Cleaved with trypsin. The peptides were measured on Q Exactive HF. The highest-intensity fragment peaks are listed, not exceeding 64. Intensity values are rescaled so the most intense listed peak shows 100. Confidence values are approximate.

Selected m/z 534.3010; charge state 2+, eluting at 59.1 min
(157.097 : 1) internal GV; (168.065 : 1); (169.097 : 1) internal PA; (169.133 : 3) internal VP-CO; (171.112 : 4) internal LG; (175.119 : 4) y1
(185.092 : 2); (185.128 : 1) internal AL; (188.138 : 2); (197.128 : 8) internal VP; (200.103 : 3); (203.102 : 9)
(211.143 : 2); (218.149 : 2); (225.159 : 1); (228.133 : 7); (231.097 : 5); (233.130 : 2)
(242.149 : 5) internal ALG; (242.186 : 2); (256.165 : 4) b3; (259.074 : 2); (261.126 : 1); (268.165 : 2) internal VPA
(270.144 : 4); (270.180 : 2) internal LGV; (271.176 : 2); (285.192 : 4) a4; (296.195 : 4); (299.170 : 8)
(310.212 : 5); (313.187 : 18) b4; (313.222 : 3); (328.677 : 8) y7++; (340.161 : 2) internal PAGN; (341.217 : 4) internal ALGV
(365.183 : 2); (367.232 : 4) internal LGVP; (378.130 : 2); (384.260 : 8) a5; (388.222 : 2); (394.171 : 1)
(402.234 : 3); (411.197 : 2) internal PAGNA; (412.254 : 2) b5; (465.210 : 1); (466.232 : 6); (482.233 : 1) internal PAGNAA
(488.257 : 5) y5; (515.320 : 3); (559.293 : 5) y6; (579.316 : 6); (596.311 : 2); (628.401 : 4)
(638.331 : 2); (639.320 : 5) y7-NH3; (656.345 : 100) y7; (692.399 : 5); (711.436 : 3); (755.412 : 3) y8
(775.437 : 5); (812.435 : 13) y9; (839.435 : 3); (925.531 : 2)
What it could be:
- AALGVPAGNAAR | high, 99%
Chemical formula: C45H78N16O14
Calculated monoisotopic mass: 1066.5883 Da
Mass error: -0.8 ppm
Share of listed intensity explained: 65%
Backbone bonds with an ion: 6 of 11
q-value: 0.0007
Neutral mass: 1066.587 Da